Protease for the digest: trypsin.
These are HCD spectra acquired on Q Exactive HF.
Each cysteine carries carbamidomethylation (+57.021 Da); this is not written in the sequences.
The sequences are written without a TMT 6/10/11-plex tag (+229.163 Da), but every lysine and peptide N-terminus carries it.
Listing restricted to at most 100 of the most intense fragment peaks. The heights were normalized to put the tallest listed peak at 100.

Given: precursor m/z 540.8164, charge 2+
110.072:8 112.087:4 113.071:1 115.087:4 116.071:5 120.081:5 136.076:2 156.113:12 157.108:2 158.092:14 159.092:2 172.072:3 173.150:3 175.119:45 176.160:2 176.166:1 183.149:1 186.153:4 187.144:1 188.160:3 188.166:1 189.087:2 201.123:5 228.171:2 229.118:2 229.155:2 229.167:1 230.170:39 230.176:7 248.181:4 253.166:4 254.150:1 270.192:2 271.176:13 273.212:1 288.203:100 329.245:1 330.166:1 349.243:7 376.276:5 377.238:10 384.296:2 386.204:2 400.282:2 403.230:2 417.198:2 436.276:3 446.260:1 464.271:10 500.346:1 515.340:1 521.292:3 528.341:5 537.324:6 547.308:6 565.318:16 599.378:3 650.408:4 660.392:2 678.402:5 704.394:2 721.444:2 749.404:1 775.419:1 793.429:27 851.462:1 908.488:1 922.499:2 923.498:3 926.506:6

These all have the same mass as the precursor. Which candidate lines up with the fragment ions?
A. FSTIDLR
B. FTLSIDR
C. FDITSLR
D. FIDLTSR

Result: A, FSTIDLR.

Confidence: secure
Annotation:
112.087 immonium R-NH3
120.081 immonium F
157.108 y1-H2O
158.092 y1-NH3
175.119 y1
189.087 ST internal
201.123 ID-CO internal
229.118 ID internal
230.170 intact tag
270.192 y2-H2O
271.176 y2-NH3
288.203 y2
330.166 TID internal
349.243 a1
377.238 b1
386.204 y3-NH3
403.230 y3
417.198 STID internal
436.276 a2
446.260 b2-H2O
464.271 b2
537.324 a3
547.308 b3-H2O
565.318 b3
650.408 a4
660.392 b4-H2O
678.402 b4
704.394 y6
775.419 b5-H2O
793.429 b5